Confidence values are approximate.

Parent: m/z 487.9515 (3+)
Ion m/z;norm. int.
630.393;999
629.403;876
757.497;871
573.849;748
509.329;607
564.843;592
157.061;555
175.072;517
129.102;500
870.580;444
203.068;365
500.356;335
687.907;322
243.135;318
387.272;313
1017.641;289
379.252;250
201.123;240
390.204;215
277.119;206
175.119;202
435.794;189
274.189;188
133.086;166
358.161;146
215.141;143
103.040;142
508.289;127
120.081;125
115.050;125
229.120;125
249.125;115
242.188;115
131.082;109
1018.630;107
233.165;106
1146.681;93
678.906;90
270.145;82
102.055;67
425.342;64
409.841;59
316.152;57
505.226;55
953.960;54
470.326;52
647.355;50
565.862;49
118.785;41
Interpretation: SDIEFLKELIVR 99%
Modifications: none | Molecular formula: C67H112N16O20 | Precursor mass error: +6.0 ppm | Share of listed intensity explained: 81% | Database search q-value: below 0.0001 | Organism: Methanococcus maripaludis | Observed mass: 1460.833 Da | Order not fixed by the main ion series: none
Identified fragments: 102.06 Imm-E, 120.08 Imm-F, 175.07 a2, 175.12 y1, 201.12 internal-DI-CO, 203.07 b2, 215.14 internal-IE-CO, 229.12 internal-DI, 242.19 internal-LK, 243.14 internal-IE, 249.13 internal-EF-CO, 274.19 y2, 277.12 internal-EF, 316.15 b3, 358.16 internal-DIE, 379.25 y6(2+), 387.27 y3, 390.20 internal-IEF, 435.79 y7(2+), 500.36 y4, 509.33 y8(2+), 564.84 y9-H2O(2+), 573.85 y9(2+), 629.40 y5, 630.39 y10(2+), 678.91 y11-H2O(2+), 687.91 y11(2+), 757.50 y6, 870.58 y7, 1017.64 y8, 1146.68 y9

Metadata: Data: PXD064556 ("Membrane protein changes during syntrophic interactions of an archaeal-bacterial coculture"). Species listed for the study: Nitratidesulfovibrio vulgaris str. Hildenborough and Methanococcus maripaludis S2. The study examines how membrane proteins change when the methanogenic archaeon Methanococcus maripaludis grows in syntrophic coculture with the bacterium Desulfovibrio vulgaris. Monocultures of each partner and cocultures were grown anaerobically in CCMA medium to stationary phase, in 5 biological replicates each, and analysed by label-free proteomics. Proteins were cut into peptides with trypsin. Mass spectrometer: Orbitrap Exploris 480. Fragmentation method: HCD.